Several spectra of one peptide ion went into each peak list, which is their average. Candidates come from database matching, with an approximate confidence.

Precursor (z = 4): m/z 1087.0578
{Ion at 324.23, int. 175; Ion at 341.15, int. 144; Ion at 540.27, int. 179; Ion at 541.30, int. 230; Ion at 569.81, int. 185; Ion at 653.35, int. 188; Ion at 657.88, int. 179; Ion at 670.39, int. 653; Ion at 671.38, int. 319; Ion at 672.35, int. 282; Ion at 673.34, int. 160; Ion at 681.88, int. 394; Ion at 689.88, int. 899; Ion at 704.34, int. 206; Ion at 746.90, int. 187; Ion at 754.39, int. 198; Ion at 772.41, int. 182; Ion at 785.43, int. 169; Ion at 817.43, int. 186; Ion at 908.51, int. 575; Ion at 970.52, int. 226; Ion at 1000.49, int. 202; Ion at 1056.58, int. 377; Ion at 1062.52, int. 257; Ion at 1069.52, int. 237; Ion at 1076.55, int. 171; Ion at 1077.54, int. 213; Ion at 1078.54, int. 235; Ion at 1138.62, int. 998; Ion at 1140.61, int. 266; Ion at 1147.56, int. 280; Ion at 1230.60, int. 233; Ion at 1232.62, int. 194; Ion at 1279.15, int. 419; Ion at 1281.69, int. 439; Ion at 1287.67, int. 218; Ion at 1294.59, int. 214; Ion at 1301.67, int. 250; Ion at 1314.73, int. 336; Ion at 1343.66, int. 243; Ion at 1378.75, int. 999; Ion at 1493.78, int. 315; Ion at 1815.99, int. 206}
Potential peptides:
- LTVEDLTGGNFTITN[+0.9840]GGVFGSLM[+15.9949]STPIINPPQSAILGM[+15.9949]HAIK (confidence 90%)
PTMs: deamidation on N15, oxidation on M23 and oxidation on M38
Molecular formula: C192H310N48O62S2
Monoisotopic mass: 4344.2022 Da
Share of listed intensity explained: 49%
Backbone bonds with an ion: 11 of 41
Protein match: Dihydrolipoyllysine-residue succinyltransferase component of 2-oxoglutarate dehydrogenase complex (sucB, P0AFG6)
Position in protein: 311-352
Residues the ladder does not order: L1-E4, D5-T7, G8-N10, T12-T25, P26-I28, P31-Q32, S33-I35, G37-K42
Peak assignments:
{Ion at 324.23, int. 175 <PII internal>; Ion at 341.15, int. 144 <?>; Ion at 540.27, int. 179 <b5-18>; Ion at 541.30, int. 230 <?>; Ion at 569.81, int. 185 <?>; Ion at 653.35, int. 188 <b6-18>; Ion at 657.88, int. 179 <y13-64^2+>; Ion at 670.39, int. 653 <?>; Ion at 671.38, int. 319 <?>; Ion at 672.35, int. 282 <y6>; Ion at 673.34, int. 160 <?>; Ion at 681.88, int. 394 <?>; Ion at 689.88, int. 899 <y13^2+>; Ion at 704.34, int. 206 <?>; Ion at 746.90, int. 187 <y14^2+>; Ion at 754.39, int. 198 <b7-18>; Ion at 772.41, int. 182 <b7>; Ion at 785.43, int. 169 <y7>; Ion at 817.43, int. 186 <?>; Ion at 908.51, int. 575 <y17^2+>; Ion at 970.52, int. 226 <?>; Ion at 1000.49, int. 202 <b10>; Ion at 1056.58, int. 377 <y10>; Ion at 1062.52, int. 257 <?>; Ion at 1069.52, int. 237 <?>; Ion at 1076.55, int. 171 <?>; Ion at 1077.54, int. 213 <?>; Ion at 1078.54, int. 235 <?>; Ion at 1138.62, int. 998 <?>; Ion at 1140.61, int. 266 <?>; Ion at 1147.56, int. 280 <b11>; Ion at 1230.60, int. 233 <b12-18>; Ion at 1232.62, int. 194 <?>; Ion at 1279.15, int. 419 <?>; Ion at 1281.69, int. 439 <y12>; Ion at 1287.67, int. 218 <?>; Ion at 1294.59, int. 214 <?>; Ion at 1301.67, int. 250 <y38^3+>; Ion at 1314.73, int. 336 <?>; Ion at 1343.66, int. 243 <b13-18>; Ion at 1378.75, int. 999 <y13>; Ion at 1493.78, int. 315 <?>; Ion at 1815.99, int. 206 <y17>}

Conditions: The sample was obtained from Escherichia coli. Fragmentation used: HCD.